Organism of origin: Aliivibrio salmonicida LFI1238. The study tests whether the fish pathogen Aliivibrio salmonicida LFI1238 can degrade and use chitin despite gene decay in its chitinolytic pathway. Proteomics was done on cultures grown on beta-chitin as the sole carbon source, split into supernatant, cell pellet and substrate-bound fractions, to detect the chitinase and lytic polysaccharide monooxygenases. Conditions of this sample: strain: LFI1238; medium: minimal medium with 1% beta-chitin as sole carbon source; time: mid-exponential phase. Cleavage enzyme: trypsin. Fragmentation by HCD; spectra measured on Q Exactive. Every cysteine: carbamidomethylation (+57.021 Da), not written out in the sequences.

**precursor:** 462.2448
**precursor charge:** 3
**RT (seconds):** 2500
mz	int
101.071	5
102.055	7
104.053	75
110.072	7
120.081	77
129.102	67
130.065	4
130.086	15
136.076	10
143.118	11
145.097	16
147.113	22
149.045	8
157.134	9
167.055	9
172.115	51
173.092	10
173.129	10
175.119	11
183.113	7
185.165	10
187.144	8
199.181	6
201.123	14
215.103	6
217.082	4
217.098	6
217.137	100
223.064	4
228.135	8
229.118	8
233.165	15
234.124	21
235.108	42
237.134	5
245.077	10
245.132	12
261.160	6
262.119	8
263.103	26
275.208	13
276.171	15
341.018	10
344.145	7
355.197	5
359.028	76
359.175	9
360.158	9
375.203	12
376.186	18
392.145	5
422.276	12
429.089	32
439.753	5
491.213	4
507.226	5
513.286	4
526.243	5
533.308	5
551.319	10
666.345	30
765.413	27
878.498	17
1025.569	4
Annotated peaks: 102.06 [Imm-E], 104.05 [Imm-M], 120.08 [Imm-F], 129.10 [y1-H2O], 130.09 [y1-NH3], 147.11 [y1], 201.12 [internal-IN[Deamidated]-CO], 215.10 [internal-VD], 217.08 [internal-DE-CO], 217.14 [a2], 229.12 [internal-IN[Deamidated]], 233.17 [internal-FL-CO], 235.11 [internal-N[Deamidated]F-CO], 245.08 [internal-DE], 245.13 [b2], 261.16 [internal-FL], 263.10 [internal-N[Deamidated]F], 275.21 [y2], 276.17 [internal-FK], 344.15 [internal-VDE], 360.16 [b3], 376.19 [internal-IN[Deamidated]F], 392.15 [internal-DEF], 422.28 [y3], 439.75 [y7++], 491.21 [internal-VDEF], 507.23 [b4], 513.29 [y8++], 533.31 [y4-H2O], 551.32 [y4], 666.35 [y5], 765.41 [y6], 878.50 [y7], 1025.57 [y8]
Interpretation: MIN[Deamidated]FLVDEFKK, 0.98
Elemental formula: C65H101N13O18S; Error: +1.3 ppm; Explained intensity: 64%; Protein: Chaperone protein DnaK (dnaK, B6EKA1); Position in protein: 235-245; Neutral mass: 1383.713 Da